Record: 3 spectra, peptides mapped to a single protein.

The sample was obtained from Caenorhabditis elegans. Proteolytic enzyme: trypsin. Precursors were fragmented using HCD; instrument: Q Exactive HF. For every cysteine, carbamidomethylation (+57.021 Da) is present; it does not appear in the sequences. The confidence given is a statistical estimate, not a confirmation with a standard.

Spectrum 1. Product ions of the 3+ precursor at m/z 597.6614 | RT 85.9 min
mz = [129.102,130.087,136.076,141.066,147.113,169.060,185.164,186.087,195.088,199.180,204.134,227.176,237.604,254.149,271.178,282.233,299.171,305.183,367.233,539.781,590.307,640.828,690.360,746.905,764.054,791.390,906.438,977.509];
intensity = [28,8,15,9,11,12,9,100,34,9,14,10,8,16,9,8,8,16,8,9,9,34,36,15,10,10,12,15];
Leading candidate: ANIIVTTTGCKDIVTGK
How sure: 99%
Fragment matches: 129.102 y1-H2O | 130.087 y1-NH3 | 147.113 y1 | 169.060 b2-NH3 | 186.087 b2 | 199.180 II-CO internal | 204.134 y2 | 227.176 II internal | 271.178 a3 | 299.171 b3 | 305.183 y3 | 539.781 y10 2+ | 590.307 y11 2+ | 640.828 y12 2+ | 690.360 y13 2+ | 746.905 y14 2+ | 977.509 y9

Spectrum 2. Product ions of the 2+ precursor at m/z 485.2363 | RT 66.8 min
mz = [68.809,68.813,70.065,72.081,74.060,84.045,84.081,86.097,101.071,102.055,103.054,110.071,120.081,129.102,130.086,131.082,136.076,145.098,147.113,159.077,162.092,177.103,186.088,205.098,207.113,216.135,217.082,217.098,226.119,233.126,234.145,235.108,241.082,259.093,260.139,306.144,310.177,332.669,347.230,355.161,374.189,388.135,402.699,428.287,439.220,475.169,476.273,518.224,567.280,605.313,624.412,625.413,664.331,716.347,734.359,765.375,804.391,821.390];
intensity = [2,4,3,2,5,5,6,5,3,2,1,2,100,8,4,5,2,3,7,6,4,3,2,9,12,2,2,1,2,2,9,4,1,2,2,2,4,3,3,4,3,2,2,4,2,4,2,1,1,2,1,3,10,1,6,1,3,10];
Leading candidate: FGTPQEYK
How sure: 99%
Fragment matches: 70.065 immonium P | 74.060 immonium T | 84.045 immonium E-H2O | 84.081 immonium K-NH3 | 101.071 immonium Q | 102.055 immonium E | 120.081 immonium F | 129.102 y1-H2O | 130.086 y1-NH3 | 131.082 GT-CO internal | 136.076 immonium Y | 147.113 y1 | 159.077 GT internal | 177.103 a2 | 205.098 b2 | 226.119 PQ internal | 306.144 b3 | 310.177 y2 | 332.669 y5 2+ | 355.161 PQE internal | 374.189 y6-H2O 2+ | 402.699 y7-H2O 2+ | 439.220 y3 | 518.224 PQEY internal | 567.280 y4 | 664.331 y5 | 765.375 y6 | 804.391 y7-H2O

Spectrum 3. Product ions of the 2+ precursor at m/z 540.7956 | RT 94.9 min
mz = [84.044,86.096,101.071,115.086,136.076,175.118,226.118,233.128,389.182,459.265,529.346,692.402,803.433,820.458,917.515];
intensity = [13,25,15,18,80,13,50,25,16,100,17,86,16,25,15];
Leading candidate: YPQYLAGIR
How sure: 99%
Fragment matches: 84.044 immonium Q-NH3 | 86.096 immonium L/I | 101.071 immonium Q | 136.076 immonium Y | 175.118 y1 | 226.118 PQ internal | 233.128 a2 | 389.182 b3 | 459.265 y8 2+ | 529.346 y5 | 692.402 y6 | 803.433 y7-NH3 | 820.458 y7 | 917.515 y8

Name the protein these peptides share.
Adenosylhomocysteinase (ahcy-1, P27604).

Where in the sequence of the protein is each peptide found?
YPQYLAGIR (145-153), ANIIVTTTGCKDIVTGK (271-287), FGTPQEYK (378-385).

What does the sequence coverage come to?
covered=34; length=437 residues; coverage=8%